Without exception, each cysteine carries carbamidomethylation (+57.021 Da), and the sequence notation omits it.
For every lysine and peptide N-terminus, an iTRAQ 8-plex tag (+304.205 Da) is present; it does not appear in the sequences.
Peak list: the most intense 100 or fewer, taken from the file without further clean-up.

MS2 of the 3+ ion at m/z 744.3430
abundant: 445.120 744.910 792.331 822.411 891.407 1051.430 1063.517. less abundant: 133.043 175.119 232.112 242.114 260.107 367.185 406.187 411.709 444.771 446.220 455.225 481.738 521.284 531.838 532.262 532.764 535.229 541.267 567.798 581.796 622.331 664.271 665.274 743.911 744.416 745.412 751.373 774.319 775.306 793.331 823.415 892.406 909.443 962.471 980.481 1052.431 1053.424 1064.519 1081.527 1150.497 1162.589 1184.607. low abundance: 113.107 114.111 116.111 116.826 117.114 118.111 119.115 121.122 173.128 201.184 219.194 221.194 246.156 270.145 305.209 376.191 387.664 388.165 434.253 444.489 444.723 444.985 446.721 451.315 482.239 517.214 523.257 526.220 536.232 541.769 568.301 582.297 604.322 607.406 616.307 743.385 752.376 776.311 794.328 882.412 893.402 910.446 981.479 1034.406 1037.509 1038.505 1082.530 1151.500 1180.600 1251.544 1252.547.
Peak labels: 175.119 y1 +R, 246.156 y2 +A, 406.187 y3 +C, 535.229 y4 +E, 664.271 y5 +E, 792.331 y6 +Q, 891.407 y7 +V, 1051.430 y8 +C, 526.220 y8++, 1150.497 y9 +V, 1251.544 y10 +T, 521.284 b2 +SE, 622.331 b3 +T, 751.373 b4 +E, 822.411 b5 +A, 909.443 b6 +S, 980.481 b7 +A, 1081.527 b8 +T, 1180.600 b9 +V, 517.214 y4-H2O, 774.319 y6-H2O, 775.306 y6-NH3, 387.664 y6-H2O++, 1034.406 y8-NH3, 604.322 b3-H2O, 962.471 b7-H2O, 1063.517 b8-H2O, 1162.589 b9-H2O, 232.112 internal VC-CO, 260.107 internal VC, 388.165 internal CVQ, 133.043 Imm-C(cam), 305.209 cleaved tag, 113.107 tag reporter, 114.111 tag reporter, 116.111 tag reporter, 117.114 tag reporter, 118.111 tag reporter, 119.115 tag reporter, 121.122 tag reporter, 536.232 y4 iso1, 665.274 y5 iso1, 752.376 b4 iso1, 776.311 y6-NH3 iso1, 793.331 y6 iso1, 794.328 y6 iso2, 823.415 b5 iso1, 892.406 y7 iso1, 893.402 y7 iso2, 910.446 b6 iso1, 981.479 b7 iso1, 1052.431 y8 iso1, 1053.424 y8 iso2, 1064.519 b8-H2O iso1, 1082.530 b8 iso1, 1151.500 y9 iso1, 1252.547 y10 iso1
Best match: SETEASATVCVQEECAR
Estimated probability: 99%
Other possibilities: none found
Modifications: only the fixed ones | Theoretical neutral mass: 2230.0149 Da | Bonds covered: 15 of 16 | Precursor neutral mass: 2230.007 Da | Order not fixed by the main ion series: S1-E2

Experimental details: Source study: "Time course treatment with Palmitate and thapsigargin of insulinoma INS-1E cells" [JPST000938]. Source organism: Rattus rattus. Cleaved with trypsin. Fragment spectra were generated by HCD and measured on LTQ Orbitrap Velos.